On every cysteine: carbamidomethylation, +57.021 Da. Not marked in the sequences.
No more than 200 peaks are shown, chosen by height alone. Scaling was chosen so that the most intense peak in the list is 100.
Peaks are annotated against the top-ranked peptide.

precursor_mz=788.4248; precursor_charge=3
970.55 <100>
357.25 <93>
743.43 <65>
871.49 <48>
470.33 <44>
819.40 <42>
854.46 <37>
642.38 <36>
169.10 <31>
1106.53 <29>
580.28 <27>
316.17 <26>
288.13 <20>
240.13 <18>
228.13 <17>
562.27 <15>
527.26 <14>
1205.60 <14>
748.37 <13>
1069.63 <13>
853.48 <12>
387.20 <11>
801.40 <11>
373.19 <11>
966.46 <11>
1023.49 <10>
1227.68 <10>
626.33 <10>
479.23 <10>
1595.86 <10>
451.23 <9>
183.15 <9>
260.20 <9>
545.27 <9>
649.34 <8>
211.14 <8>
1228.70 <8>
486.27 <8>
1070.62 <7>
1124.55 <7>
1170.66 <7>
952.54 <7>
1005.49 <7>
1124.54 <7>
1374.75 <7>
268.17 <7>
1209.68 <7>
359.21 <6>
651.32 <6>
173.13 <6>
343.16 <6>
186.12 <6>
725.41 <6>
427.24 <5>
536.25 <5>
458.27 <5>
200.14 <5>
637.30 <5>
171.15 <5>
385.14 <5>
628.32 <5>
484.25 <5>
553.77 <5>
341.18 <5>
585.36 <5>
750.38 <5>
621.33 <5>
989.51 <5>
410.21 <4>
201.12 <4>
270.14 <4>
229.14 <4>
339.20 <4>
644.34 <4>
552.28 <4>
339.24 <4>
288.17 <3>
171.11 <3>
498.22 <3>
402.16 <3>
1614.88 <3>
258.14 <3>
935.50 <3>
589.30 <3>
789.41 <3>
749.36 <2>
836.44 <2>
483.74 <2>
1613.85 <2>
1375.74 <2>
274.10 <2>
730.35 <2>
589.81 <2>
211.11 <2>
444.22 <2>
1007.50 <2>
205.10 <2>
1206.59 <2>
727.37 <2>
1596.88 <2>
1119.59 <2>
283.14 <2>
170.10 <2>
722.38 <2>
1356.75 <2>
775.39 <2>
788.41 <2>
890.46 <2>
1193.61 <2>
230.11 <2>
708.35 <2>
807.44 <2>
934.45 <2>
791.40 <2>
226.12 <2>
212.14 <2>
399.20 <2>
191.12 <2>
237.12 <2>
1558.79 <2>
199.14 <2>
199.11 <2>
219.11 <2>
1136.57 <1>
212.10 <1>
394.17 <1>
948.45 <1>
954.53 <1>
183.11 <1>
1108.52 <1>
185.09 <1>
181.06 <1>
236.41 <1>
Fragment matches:
260.20	y2 +LK
357.25	y3 +P
470.33	y4 +L
585.36	y5 +D
642.38	y6 +G
743.43	y7 +T
871.49	y8 +Q
970.55	y9 +V
1069.63	y10 +V
1170.66	y11 +T
1227.68	y12 +G
1374.75	y13 +F
807.44	y16^2+ +PAA
171.11	b2 +GI
268.17	b3 +P
339.20	b4 +A
486.27	b5 +F
649.34	b6 +Y
750.38	b7 +T
989.51	b10 +PAA
1136.57	b11 +F
1193.61	b12 +G
339.24	y3-H2O
725.41	y7-H2O
853.48	y8-H2O
854.46	y8-NH3
427.24	y8-H2O^2+
952.54	y9-H2O
1209.68	y12-H2O
1356.75	y13-H2O
1595.86	y16-H2O
169.10	internal PA
171.15	internal VV-CO
173.13	internal TV-CO
183.11	internal TV-H2O
183.15	internal IP-CO
191.12	internal AF-CO
199.11	internal TP
199.14	internal VV
200.14	internal VQ-CO
201.12	internal TV
205.10	internal FG
211.14	internal IP
212.10	internal QT-H2O
219.11	internal AF
228.13	internal VQ
230.11	internal QT
240.13	internal PAA
258.14	internal GTV
270.14	internal TPA
274.10	internal TGD
316.17	internal PAF
341.18	internal TPAA
387.20	internal PAAF
402.16	internal QTGD
444.22	internal PAAFG
479.23	internal PAFY
545.27	internal PAAFGT
580.28	internal PAFYT
170.10	internal PA iso1
229.14	internal VQ iso1
Candidates:
#1 GIPAFYTPAAFGTVVQTGDLPLK (0.99)
Molecular formula: C112H171N25O31; Share of listed intensity explained: 67%; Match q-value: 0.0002; Source protein: Succinyl-CoA:3-ketoacid-coenzyme A transferase (BJF96_g8324, A0A2J8EQI3); Precursor neutral mass: 2362.253 Da; Order not shown by the fragments: G1-I2, P8-A10, L22-K23

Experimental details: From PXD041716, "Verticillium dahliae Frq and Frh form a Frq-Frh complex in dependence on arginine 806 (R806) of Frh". The sample derives from Verticillium dahliae JR2. Conditions of this sample: strain: JR2; material: mycelium; medium: simulated xylem medium; time: 2 days; extract: GFP pull-down eluate. Proteolysis: trypsin. The instrument used was Q Exactive HF. Note that fragments of known charge are reported as if singly charged.